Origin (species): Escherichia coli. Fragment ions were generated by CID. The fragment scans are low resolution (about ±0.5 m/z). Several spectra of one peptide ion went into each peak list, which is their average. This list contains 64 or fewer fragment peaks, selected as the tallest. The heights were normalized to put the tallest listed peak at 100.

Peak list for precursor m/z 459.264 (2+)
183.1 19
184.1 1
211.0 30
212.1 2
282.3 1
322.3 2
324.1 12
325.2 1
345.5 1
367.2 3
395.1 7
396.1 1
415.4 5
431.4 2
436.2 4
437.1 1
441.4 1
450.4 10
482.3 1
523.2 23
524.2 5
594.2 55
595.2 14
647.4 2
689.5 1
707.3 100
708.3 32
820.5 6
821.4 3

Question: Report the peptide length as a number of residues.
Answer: Residues: 8.

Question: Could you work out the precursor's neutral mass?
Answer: Take the m/z, subtract 1.00728, multiply what remains by 2, and you get 916.513 Da.

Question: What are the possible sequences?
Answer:
- PLIASNFR, probability 0.99

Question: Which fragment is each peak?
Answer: y3 +NFR (436.2), y4 +S (523.2), y5 +A (594.2), y6 +I (707.3), y7 +L (820.5), b2 +PL (211.0), b3 +I (324.1), b4 +A (395.1), a2 (183.1), a4 (367.2), prec-18^2 (450.4), b4 iso1 (396.1), y3 iso1 (437.1), y4 iso1 (524.2), y5 iso1 (595.2), y6 iso1 (708.3), y7 iso1 (821.4)

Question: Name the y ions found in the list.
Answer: y3, y4, y5, y6 and y7.